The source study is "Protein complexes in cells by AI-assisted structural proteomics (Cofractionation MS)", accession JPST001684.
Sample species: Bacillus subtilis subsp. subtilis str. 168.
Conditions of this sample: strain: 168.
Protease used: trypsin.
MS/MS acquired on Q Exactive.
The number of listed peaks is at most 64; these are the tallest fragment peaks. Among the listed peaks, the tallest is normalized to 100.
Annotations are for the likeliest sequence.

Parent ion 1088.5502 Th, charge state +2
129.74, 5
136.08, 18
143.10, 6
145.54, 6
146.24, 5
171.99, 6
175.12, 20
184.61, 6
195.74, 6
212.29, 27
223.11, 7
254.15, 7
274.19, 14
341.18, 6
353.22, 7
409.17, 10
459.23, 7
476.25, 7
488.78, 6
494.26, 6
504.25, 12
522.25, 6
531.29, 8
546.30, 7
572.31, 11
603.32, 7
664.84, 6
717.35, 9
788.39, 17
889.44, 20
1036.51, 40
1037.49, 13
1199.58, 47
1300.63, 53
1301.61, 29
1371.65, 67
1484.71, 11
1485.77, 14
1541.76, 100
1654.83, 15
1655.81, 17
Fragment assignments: y1 175.12, y2 274.19, y4 531.29, y6 717.35, y7 788.39, y8 889.44, y9 1036.51, y10 1199.58, y11 1300.63, y12 1371.65, y14 1541.76, y15 1654.83, b4 409.17, b5 522.25, b5-H2O 504.25, a5 494.26, imm Y 136.08
First choice: ASYSLLGLATYFTAGEQEVR
Posterior probability: 0.99
PTMs: none; Formula: C98H150N24O32; Calculated monoisotopic mass: 2175.0848 Da; Precursor mass error: +0.5 ppm; Bonds covered: 13 of 19; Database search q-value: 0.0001; Neutral mass: 2175.086 Da